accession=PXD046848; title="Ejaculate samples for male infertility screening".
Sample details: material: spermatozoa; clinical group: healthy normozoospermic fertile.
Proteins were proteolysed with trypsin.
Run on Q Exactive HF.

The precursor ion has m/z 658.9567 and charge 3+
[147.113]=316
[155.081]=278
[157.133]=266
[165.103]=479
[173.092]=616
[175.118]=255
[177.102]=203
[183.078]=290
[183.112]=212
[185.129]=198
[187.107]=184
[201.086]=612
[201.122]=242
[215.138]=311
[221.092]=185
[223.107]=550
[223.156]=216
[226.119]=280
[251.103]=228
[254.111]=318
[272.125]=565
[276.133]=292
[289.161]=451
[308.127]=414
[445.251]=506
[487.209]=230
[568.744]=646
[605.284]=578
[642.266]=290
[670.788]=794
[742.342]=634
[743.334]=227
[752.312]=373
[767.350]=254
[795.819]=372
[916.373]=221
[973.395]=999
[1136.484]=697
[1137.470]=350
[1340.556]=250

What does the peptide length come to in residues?
Length: 18 residues.

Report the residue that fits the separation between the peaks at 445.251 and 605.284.
The gap is 160.033, which matches cysteine (C) with carbamidomethylation, residue mass 160.031.

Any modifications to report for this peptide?
Modified: yes (propionamide on C11 and carbamidomethylation on C13).

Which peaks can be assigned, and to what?
157.13 is AL-CO internal, 173.09 is a2, 175.12 is y1, 183.08 is b2-H2O, 183.11 is LS-H2O internal, 185.13 is AL internal, 201.09 is b2, 201.12 is LS internal, 221.09 is YG internal, 223.11 is SY-CO internal, 251.10 is SY internal, 254.11 is b3-H2O, 272.13 is b3, 289.16 is y3, 445.25 is y5, 487.21 is y9++, 568.74 is y10++, 605.28 is y6, 642.27 is y11++, 670.79 is y12++, 742.34 is y7, 752.31 is y13++, 795.82 is y14++, 916.37 is y8, 973.40 is y9, 1136.48 is y10, 1340.56 is y12

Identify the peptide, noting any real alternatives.
EAALSYGFYGC[Propionamide]HC[Carbamidomethyl]GVGGR (0.90)

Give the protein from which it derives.
Phospholipase A2, membrane associated (PLA2G2A, P14555), residues 36 to 53.

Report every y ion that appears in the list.
y1, y3, y5, y6, y7, y8, y9, y10, y11, y12, y13 and y14.

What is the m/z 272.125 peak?
m/z 272.125, ion b3, the first 3 residues (EAA), charge 1+.